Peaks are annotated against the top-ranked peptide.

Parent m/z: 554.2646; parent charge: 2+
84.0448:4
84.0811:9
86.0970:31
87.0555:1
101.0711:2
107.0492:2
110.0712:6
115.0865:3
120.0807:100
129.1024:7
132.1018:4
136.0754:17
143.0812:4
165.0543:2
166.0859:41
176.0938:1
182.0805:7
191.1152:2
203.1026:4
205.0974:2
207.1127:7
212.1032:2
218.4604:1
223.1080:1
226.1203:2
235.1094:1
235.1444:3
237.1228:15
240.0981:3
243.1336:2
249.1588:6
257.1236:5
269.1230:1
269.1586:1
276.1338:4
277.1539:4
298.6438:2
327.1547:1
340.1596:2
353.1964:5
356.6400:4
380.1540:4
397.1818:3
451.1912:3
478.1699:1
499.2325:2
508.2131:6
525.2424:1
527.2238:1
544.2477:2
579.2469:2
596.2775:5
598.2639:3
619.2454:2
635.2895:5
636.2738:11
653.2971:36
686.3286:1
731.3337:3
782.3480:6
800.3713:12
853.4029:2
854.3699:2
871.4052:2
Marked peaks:
ion	m/z
y1	166.09
y2	237.12
b2	257.12
b5	525.24
b6	596.28
b7	653.30
b8	800.37
b9	871.41
b2-NH3	240.10
b4-NH3	451.19
b5-NH3	508.21
b6-NH3	579.25
b7-H2O	635.29
b7-NH3	636.27
b9-NH3	854.37
a1	101.07
int(AA-CO)	115.09
int(AA)	143.08
int(GF)	205.10
int(PN)	212.10
int(QP)	226.12
int(PNG)	269.12
int(AGF)	276.13
int(QPN)	340.16
int(QPNG)	397.18
int(PNGAGF)	544.25
immonium Q-NH3	84.04
immonium N	87.06
immonium F	120.08
Peptide call: QQPNGAGFAAF
Estimated confidence: high, 99%
Modifications: none; Molecular formula: C50H70N14O15; Theoretical neutral mass: 1106.5145 Da; Precursor mass error: +0.1 ppm; Explained intensity: 65%; Cleavages seen: 7 of 10; Protein's organism: Homo sapiens

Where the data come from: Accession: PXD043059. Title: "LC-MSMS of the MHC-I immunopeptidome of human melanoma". The material is from Homo sapiens. Sample details: extract: MHC class I immunoprecipitated peptides. Enzyme: none (no digestion step). The peptides were measured on orbitrap.